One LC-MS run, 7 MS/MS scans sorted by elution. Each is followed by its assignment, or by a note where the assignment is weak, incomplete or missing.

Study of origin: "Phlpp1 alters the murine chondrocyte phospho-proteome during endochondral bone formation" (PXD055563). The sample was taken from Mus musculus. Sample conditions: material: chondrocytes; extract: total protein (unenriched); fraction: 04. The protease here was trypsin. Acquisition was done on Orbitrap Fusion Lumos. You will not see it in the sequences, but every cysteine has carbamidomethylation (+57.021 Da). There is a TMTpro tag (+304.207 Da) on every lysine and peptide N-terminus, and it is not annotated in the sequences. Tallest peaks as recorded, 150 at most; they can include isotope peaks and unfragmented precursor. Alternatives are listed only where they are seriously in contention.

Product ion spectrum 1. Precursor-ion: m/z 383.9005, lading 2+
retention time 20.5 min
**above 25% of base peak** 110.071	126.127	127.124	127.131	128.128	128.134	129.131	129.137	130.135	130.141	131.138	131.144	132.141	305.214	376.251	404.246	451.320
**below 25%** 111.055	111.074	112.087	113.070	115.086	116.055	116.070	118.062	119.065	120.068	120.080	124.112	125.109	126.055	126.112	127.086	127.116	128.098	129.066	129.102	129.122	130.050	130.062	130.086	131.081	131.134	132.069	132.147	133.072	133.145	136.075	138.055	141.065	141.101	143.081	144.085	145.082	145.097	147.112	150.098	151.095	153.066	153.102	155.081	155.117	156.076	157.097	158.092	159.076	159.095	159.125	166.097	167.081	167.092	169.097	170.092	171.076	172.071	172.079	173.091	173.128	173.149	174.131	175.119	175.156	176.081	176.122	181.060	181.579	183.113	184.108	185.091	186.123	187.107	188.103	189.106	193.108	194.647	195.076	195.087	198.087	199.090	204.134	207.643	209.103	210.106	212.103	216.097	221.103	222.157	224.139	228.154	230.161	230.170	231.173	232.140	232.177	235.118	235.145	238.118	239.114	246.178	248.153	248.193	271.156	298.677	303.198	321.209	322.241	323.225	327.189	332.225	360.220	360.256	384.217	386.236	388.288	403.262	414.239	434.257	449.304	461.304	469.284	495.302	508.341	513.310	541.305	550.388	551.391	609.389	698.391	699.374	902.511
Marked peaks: -
Top hit: no confident match

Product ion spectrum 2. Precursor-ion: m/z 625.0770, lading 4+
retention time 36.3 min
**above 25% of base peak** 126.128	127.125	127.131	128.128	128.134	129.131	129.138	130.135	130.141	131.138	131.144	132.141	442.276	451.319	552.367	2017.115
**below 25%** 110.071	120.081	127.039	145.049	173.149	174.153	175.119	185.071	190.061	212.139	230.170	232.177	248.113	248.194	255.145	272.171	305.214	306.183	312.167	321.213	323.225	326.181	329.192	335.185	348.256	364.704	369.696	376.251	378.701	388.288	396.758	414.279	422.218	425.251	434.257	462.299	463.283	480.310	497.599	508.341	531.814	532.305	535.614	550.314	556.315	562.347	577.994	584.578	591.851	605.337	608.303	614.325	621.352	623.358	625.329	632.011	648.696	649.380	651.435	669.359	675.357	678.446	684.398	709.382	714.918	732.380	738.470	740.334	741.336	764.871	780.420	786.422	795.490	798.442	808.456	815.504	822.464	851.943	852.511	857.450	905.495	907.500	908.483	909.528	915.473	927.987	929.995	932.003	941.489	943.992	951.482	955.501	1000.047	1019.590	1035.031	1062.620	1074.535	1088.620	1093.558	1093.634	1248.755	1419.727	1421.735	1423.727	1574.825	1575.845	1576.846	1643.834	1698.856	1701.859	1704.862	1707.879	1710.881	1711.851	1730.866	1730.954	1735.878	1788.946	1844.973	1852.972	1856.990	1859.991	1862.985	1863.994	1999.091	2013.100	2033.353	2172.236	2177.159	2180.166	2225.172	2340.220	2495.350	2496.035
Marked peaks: -
Top hit: no peptide assigned

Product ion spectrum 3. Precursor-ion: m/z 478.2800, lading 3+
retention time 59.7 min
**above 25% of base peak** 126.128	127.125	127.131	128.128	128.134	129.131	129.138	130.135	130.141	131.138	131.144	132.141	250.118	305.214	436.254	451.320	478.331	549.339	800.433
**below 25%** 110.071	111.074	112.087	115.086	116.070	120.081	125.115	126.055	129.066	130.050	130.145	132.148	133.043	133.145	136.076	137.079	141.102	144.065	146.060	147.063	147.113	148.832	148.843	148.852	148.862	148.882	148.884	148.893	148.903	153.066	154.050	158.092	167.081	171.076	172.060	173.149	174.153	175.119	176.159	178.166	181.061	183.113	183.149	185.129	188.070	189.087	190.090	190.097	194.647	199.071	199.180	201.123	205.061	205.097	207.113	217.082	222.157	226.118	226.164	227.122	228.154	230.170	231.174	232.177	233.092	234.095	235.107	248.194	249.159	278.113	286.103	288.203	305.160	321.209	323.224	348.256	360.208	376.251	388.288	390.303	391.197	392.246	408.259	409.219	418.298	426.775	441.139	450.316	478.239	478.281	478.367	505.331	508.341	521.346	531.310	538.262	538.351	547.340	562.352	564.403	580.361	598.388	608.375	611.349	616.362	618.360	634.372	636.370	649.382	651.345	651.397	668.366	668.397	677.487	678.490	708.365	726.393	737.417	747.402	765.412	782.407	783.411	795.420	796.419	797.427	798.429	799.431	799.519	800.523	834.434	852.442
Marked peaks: -
Top hit: no peptide assigned

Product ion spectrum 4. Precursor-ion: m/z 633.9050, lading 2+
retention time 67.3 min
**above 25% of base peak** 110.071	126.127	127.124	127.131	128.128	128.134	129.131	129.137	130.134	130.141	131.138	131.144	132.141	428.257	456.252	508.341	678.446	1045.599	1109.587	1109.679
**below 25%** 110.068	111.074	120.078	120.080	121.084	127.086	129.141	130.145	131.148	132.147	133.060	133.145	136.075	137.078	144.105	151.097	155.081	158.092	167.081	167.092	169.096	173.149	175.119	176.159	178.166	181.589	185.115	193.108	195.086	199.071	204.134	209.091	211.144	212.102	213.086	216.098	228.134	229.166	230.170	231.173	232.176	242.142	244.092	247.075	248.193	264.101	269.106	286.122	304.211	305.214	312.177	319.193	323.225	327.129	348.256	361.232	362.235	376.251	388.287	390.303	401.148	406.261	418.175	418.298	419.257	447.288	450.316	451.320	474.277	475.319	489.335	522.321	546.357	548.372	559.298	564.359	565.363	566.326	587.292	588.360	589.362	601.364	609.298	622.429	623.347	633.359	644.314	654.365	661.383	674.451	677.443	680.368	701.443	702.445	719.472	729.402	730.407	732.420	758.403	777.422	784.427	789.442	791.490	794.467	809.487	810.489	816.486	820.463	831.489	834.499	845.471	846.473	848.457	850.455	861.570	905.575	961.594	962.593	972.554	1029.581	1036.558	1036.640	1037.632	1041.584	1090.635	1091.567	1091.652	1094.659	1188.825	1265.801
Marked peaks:
mz,ion
451.32,y1 +K
508.34,y2 +G
565.36,y3 +G
678.45,y4 +L
418.30,b1 +L
475.32,b2 +G
589.36,b4 +GG
702.45,b5 +L
816.49,b7 +GG
390.30,a1
674.45,a5
305.21,intact tag
126.13,reporter
127.12,reporter
127.13,reporter
128.13,reporter
128.13,reporter
129.13,reporter
129.14,reporter
129.14,reporter
130.13,reporter
130.14,reporter
130.15,reporter
131.14,reporter
131.14,reporter
131.15,reporter
132.14,reporter
132.15,reporter
133.15,reporter
Top hit: LGGGLGGK 70%

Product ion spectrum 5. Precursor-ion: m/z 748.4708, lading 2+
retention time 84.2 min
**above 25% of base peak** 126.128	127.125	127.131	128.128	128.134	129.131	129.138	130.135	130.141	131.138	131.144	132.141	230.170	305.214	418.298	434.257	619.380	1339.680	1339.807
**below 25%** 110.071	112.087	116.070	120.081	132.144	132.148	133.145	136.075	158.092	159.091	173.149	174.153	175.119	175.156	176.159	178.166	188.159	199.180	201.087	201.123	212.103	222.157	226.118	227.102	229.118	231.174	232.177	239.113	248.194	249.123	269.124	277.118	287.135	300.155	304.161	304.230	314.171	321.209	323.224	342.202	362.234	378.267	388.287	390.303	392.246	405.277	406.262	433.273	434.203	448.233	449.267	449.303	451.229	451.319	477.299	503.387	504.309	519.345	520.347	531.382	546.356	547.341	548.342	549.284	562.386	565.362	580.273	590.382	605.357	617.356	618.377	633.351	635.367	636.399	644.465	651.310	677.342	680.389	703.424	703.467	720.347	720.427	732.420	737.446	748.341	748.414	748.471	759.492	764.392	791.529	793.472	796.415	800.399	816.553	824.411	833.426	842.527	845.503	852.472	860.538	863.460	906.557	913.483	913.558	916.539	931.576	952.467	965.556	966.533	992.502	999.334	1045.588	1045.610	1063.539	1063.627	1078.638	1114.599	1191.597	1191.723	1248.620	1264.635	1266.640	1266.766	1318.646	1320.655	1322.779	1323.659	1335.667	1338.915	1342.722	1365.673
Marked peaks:
mz,ion
451.32,y1 +K
680.39,y4 +GGD
793.47,y5 +L
906.56,y6 +I
406.26,b1 +T
477.30,b2 +A
590.38,b3 +L
703.47,b4 +I
816.55,b5 +L
1045.61,b8 +GGD
605.36,y3-18
378.27,a1
449.30,a2
562.39,a3
748.47,p^2+
305.21,intact tag
126.13,reporter
127.13,reporter
127.13,reporter
128.13,reporter
128.13,reporter
129.13,reporter
129.14,reporter
130.14,reporter
130.14,reporter
131.14,reporter
131.14,reporter
132.14,reporter
132.14,reporter
132.15,reporter
133.15,reporter
Top hit: TALILGGDK 70%

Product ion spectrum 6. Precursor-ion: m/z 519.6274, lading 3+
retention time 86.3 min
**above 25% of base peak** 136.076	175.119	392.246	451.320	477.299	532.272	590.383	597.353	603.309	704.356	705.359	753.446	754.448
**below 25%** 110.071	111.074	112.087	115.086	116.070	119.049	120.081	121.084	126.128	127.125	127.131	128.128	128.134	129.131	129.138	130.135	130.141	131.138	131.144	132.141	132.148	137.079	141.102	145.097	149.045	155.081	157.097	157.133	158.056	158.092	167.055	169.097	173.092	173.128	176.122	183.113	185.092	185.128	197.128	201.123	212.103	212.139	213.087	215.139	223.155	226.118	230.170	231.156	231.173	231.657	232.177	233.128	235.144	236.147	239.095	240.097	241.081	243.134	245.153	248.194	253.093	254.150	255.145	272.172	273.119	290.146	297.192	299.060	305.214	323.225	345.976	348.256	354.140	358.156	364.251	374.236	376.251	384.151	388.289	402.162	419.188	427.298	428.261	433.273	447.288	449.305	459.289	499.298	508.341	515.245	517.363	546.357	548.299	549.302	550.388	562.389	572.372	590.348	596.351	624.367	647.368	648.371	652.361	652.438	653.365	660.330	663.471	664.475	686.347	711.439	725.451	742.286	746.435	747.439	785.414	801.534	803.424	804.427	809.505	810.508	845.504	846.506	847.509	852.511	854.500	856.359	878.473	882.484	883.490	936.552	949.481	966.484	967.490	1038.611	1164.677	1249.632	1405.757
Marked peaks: -
Top hit: none found

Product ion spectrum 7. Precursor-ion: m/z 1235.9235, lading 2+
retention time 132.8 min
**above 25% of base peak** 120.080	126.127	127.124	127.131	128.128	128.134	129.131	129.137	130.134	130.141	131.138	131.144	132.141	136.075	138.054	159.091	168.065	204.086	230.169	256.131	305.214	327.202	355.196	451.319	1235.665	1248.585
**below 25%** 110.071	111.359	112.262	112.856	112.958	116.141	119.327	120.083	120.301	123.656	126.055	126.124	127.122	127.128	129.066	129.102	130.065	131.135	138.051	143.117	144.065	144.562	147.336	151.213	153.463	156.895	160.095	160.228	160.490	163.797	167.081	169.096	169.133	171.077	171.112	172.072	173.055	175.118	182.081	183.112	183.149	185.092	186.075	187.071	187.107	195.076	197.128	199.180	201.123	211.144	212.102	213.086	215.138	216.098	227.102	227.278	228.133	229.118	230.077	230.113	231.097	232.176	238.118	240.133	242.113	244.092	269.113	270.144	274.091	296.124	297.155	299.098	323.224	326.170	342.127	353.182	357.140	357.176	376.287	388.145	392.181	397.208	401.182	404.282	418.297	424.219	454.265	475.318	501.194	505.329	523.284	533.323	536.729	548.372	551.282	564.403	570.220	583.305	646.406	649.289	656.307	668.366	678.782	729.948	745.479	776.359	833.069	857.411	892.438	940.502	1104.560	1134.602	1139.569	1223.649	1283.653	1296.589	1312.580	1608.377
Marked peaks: -
Top hit: no reliable match